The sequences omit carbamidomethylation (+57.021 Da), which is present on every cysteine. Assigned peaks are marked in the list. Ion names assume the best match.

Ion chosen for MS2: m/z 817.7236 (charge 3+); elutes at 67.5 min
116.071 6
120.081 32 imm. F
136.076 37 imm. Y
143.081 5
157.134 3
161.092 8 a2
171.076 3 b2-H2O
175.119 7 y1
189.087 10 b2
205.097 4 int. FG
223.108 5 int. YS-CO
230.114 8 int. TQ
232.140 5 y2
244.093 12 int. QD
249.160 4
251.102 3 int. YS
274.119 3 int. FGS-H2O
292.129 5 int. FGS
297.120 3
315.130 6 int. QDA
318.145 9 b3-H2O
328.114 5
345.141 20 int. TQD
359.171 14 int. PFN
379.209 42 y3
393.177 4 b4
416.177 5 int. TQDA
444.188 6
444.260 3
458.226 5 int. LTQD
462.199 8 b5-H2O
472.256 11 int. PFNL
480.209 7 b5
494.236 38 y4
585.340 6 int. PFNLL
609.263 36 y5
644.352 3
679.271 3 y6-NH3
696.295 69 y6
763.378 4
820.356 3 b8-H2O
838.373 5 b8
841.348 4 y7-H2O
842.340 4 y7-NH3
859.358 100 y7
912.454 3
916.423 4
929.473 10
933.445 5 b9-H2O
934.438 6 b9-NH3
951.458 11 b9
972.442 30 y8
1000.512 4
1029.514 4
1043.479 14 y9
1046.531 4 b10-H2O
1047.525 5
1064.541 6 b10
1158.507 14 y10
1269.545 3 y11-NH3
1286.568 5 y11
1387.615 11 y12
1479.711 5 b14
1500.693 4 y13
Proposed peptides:
  STFGSPFNLLTQDAIYSN[Deamidated]N[Deamidated]FGR [99%]
Theoretical neutral mass: 2450.1390 Da
Intensity explained: 90%
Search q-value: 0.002
Taxon: Brassica napus
Precursor neutral mass: 2450.149 Da

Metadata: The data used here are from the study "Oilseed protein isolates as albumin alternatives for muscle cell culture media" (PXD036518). Experimental condition: organism: Brassica napus; material: rapeseed protein isolate; extract: alkaline extraction, acid precipitation, soluble at pH 7.2, ultrafiltration 3 kDa. Peptides were generated by digestion with trypsin. Fragmentation was carried out by HCD, with Orbitrap Exploris 480 as the instrument.